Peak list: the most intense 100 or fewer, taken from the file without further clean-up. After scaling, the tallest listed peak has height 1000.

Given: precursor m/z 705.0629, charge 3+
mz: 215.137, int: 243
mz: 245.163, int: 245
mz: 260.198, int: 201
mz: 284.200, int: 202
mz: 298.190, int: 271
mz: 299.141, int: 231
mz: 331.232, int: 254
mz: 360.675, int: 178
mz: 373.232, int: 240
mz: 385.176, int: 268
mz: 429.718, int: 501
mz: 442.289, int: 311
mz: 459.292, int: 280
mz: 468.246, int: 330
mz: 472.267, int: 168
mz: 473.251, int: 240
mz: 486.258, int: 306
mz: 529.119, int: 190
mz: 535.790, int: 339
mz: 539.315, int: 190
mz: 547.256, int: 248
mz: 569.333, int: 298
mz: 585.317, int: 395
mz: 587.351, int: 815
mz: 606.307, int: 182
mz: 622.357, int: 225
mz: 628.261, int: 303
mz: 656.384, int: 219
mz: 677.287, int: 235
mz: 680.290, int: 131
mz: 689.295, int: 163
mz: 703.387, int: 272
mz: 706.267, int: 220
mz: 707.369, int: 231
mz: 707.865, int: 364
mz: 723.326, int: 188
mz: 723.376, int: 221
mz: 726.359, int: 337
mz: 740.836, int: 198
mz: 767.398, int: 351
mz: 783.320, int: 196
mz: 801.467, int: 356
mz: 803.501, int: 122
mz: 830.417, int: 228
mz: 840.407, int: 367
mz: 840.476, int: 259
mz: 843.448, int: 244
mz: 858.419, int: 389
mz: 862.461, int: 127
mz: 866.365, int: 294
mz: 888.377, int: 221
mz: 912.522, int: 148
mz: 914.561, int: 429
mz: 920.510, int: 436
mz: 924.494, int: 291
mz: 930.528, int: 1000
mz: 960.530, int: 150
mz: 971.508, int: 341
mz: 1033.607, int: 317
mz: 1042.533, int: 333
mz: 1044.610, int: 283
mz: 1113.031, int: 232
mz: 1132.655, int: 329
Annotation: y2 260.198; y3 331.232; y4 459.292; y5 587.351; y8 930.528; b8 858.419; b9 971.508; y8-H2O 912.522; b6-H2O 628.261; b8-H2O 840.407
Proposed peptide: QATDETLVLVLETLQQAIK
Estimated probability: 0.90
PTMs: none
Elemental formula: C93H161N23O32
Monoisotopic mass: 2112.1678 Da
Intensity explained: 23%
Cleavages seen: 7 of 18
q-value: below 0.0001
Neutral mass: 2112.167 Da
Order not fixed by the main ion series: Q1-V8, V10-L11, E12-L14, I18-K19

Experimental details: The sample analysed here came from Arabidopsis thaliana. Recorded for this sample: extract: IgG bead affinity purification, in-gel tryptic digest. The digesting enzyme was trypsin. Instrument: maXis.